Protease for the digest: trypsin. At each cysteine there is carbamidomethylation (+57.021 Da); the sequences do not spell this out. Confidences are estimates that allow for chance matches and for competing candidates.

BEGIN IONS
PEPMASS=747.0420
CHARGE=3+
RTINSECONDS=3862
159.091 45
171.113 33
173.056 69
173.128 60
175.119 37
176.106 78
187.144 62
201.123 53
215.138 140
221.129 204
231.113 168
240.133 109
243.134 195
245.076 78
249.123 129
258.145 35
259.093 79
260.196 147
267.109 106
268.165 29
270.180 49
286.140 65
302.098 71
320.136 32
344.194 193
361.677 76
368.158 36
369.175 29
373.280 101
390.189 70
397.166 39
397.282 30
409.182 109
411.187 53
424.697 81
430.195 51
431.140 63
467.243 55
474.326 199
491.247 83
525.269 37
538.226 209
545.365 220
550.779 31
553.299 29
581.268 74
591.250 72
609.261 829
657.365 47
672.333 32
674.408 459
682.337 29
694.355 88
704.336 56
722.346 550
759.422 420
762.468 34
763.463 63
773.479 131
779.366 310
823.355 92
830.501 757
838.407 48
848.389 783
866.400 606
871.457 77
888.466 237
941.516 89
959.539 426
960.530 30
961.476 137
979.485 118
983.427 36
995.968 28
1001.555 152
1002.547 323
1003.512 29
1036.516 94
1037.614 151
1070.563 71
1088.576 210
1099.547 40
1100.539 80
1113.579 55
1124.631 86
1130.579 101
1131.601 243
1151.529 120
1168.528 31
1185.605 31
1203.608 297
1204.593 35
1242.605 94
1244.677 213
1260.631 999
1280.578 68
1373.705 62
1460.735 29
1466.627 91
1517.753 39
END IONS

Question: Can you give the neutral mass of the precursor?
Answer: The m/z less the proton mass (1.00728), all multiplied by 3, is 2238.104 Da.

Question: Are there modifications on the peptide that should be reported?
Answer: No reportable modification.

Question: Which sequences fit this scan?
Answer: HEAAEALGSLGDEEGVEATLLK, probability 99%

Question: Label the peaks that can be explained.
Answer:
171.113,int(LG)
173.056,int(GD)
173.128,int(SL-CO)
187.144,y3^2
201.123,int(SL)
215.138,int(TL)
240.133,int(LGS-H2O)
245.076,int(DE)
258.145,int(LGS)
259.093,int(EE)
260.196,y2
267.109,b2
286.140,int(LGD)
302.098,int(GDE)
320.136,b3-H2O
361.677,b7^2
373.280,y3
390.189,b8^2
409.182,b4
424.697,b9-H2O^2
431.140,int(GDEE)
474.326,y4
538.226,b5
545.365,y5
581.268,a6
591.250,b6-H2O
609.261,b6
674.408,y6
694.355,a7
704.336,b7-H2O
722.346,b7
773.479,y7
779.366,b8
830.501,y8
838.407,a9
848.389,b9-H2O
866.400,b9
941.516,y9-H2O
959.539,y9
961.476,b10-H2O
979.485,b10
1036.516,b11
1070.563,y10-H2O
1088.576,y10
1151.529,b12
1185.605,y11-H2O
1203.608,y11
1242.605,y12-H2O
1260.631,y12
1280.578,b13
1373.705,y13
1460.735,y14
1466.627,b15
1517.753,y15
Likely interfering peptide: FTLEIEPTETIAK [z=2] - b2 249.123, b4 491.247, y7 759.422, y8 888.466, y9 1001.555